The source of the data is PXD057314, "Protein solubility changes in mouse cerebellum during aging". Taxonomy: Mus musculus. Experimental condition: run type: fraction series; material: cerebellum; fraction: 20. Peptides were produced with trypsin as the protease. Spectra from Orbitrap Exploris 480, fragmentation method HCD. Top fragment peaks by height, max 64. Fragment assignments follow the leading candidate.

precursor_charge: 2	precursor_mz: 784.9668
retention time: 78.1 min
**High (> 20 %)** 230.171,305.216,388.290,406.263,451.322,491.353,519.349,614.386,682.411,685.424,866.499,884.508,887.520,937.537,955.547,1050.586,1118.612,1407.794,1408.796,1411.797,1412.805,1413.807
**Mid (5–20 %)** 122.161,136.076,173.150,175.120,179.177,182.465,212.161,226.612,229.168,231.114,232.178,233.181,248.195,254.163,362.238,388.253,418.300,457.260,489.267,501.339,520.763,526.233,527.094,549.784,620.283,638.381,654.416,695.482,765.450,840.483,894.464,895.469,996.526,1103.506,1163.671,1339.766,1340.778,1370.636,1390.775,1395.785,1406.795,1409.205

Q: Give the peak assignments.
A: b(1) 406.26, y(1) 451.32, y(2) 614.39, b(2) 519.35, b(3) 682.41, y(3) 685.42, b(6) 955.55, b(5) 884.51, y(5) 887.52, cleaved tag 305.22, b(6)-H2O 937.54, y(6) 1050.59, b(7) 1118.61, a(2) 491.35, b(5)-H2O 866.50, b(2)-H2O 501.34, y(7) 1163.67, b(4)-H2O 765.45, a(3) 654.42, imm Y 136.08

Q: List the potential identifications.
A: (+304.21)-TIYTTAYK(+304.21)
Confidence: 99%

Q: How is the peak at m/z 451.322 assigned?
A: The peak at m/z 451.322 comes from y(1), that is, the last residue (K), charge 1+.

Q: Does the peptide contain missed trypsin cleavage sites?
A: Zero missed sites.